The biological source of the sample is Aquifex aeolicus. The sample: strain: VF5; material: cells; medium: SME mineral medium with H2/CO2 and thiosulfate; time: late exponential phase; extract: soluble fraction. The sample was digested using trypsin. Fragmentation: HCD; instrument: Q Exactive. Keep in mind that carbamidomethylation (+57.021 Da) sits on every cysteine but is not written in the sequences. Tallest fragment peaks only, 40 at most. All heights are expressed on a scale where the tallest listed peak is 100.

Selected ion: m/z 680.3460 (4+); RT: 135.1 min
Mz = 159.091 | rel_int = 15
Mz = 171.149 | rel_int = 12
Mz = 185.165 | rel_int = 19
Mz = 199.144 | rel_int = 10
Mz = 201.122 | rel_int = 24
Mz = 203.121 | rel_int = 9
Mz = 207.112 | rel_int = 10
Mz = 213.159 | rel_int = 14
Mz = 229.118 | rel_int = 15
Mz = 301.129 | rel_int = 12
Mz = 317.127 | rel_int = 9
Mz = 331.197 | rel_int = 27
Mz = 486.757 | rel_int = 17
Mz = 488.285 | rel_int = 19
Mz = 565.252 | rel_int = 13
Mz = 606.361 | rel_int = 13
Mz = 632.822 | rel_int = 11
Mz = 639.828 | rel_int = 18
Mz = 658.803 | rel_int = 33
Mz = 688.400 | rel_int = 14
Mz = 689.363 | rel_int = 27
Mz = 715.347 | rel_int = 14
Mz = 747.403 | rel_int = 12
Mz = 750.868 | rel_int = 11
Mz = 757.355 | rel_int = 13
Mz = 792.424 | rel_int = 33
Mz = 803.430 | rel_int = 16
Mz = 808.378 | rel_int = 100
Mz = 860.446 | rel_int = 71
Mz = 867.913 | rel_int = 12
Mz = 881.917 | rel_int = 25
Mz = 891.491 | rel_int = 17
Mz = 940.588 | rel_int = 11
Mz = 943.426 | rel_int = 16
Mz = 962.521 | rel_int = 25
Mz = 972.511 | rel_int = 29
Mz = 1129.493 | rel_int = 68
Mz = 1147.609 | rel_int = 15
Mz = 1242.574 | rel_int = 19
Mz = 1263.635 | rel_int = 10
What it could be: {"VLEHYDWADIVVMNAAVADFKPSK": "99%"}
Mods: none; Elemental formula: C125H188N30O36S; Mass error: +0.9 ppm; Cleavages seen: 13 of 23; Protein's organism: Aquifex aeolicus; Observed mass: 2717.355 Da
Assignments:
  331.197 y3 +PSK
  606.361 y5 +FK
  792.424 y7 +AD
  891.491 y8 +V
  962.521 y9 +A
  1147.609 y11 +NA
  639.828 y12^2+ +M
  689.363 y13^2+ +V
  213.159 b2 +VL
  757.355 b6
  943.426 b7 +W
  1129.493 b9 +AD
  565.252 b9^2+
  1242.574 b10 +I
  972.511 y18-18^2+
  185.165 a2
  171.149 internal VV-28
  199.144 internal VV
  201.122 internal DI-28
  229.118 internal DI
  301.129 internal HY
  317.127 internal MNA
  159.091 Imm-W